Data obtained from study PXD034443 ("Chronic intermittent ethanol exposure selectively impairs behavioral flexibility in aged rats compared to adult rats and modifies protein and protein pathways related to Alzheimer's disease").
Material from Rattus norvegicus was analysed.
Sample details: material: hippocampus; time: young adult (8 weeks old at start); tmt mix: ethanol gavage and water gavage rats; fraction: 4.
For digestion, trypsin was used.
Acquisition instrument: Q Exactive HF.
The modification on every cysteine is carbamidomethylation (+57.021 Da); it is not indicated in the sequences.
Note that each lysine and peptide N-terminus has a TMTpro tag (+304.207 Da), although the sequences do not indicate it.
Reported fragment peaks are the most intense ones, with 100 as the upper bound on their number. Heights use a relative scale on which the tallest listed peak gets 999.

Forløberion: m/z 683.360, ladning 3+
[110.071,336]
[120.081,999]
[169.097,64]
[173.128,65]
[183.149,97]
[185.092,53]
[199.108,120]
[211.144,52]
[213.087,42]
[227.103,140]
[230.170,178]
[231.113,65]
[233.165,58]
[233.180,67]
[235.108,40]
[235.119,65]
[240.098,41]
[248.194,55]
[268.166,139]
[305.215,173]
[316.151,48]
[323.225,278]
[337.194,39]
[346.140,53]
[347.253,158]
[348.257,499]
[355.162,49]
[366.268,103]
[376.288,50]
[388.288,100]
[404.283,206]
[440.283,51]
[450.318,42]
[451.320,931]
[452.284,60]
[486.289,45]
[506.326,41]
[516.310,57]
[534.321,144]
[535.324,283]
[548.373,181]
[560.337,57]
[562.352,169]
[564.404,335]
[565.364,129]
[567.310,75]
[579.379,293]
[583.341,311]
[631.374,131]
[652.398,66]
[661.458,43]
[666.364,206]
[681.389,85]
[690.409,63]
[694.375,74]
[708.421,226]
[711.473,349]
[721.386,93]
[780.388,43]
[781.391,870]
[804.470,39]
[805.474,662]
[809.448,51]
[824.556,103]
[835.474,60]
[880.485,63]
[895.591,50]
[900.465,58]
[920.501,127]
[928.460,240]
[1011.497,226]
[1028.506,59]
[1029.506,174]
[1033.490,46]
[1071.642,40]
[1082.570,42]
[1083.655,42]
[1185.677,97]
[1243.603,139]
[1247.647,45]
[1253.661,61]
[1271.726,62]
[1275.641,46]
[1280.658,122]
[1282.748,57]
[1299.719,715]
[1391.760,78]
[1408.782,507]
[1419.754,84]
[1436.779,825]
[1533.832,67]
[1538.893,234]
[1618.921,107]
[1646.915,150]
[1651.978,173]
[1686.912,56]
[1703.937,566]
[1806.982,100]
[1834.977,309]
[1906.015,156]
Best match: VMMDFTVDPEQK
Estimated probability: 99%
Not ruled out: nothing close
Modified residues: only the fixed ones
Monoisotopic mass: 2047.0615 Da
Matched intensity: 37%
Bond coverage: 11 of 11
Observed mass: 2047.058 Da
Residues whose order the peaks leave open: none
Matched peaks:
imm. F: 120.081
y1: 451.320
b4: 781.391
y4: 805.474
y2: 579.379
b2: 535.324
b5: 928.460
b6-H2O: 1011.497
y3: 708.421
b1: 404.283
b3: 666.364
b6: 1029.506
tag ion: 305.215
y2-NH3: 562.352
b8: 1243.603
y5: 920.501
y3-H2O: 690.409
a5: 900.465
a1: 376.288
PEQ internal: 355.162
TVD internal: 316.151